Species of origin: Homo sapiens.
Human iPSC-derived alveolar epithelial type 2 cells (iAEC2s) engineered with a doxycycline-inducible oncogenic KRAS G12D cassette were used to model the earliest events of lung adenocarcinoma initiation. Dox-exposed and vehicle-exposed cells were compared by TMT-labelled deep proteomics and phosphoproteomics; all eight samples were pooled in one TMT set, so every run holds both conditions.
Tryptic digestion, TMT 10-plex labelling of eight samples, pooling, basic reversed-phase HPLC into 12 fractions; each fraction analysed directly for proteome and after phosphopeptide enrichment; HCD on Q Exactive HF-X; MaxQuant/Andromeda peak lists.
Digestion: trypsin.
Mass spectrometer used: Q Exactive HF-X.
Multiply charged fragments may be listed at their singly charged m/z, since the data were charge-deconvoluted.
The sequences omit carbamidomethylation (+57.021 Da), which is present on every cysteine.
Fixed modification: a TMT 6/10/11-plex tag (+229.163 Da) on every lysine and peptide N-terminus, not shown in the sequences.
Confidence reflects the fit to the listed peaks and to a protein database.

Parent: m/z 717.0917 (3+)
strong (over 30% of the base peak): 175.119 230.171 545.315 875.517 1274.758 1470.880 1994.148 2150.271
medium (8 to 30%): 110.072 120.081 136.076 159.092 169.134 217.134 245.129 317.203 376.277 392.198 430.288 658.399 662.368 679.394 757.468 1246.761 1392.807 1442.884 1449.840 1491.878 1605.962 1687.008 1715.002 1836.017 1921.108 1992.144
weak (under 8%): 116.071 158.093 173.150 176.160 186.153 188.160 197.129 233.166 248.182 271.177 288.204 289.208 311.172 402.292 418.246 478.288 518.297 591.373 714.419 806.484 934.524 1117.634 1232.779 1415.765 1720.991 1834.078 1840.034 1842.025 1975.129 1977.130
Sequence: SLDIVCKPVPFFLR [0.99]
Calculated monoisotopic mass: 2148.2535 Da | Mass error: -0.1 ppm | Explained intensity: 63% | Bonds covered: 11 of 13 | From protein: Large ribosomal subunit protein uL15m (MRPL15, Q9P015) | Position in protein: 183-196 | Neutral mass: 2148.253 Da | Residues the ladder does not order: P8-V9, P10-F11
Annotated peaks: immonium F (120.081) | y1-NH3 (158.093) | int. PV-CO (169.134) | y1 (175.119) | int. PV (197.129) | int. PF-CO (217.134) | tag ion (230.171) | int. PF (245.129) | y2-NH3 (271.177) | y2 (288.204) | a1 (289.208) | b1 (317.203) | int. PFF (392.198) | a2 (402.292) | y3-NH3 (418.246) | b2 (430.288) | int. CK (518.297) | b3 (545.315) | b4 (658.399) | y5-NH3 (662.368) | y5 (679.394) | int. VCKP (714.419) | b5 (757.468) | y7 (875.517) | y8 (1232.779) | a7 (1246.761) | b7 (1274.758) | y9 (1392.807) | a9 (1442.884) | b9 (1470.880) | y10 (1491.878) | a11 (1687.008) | b11 (1715.002)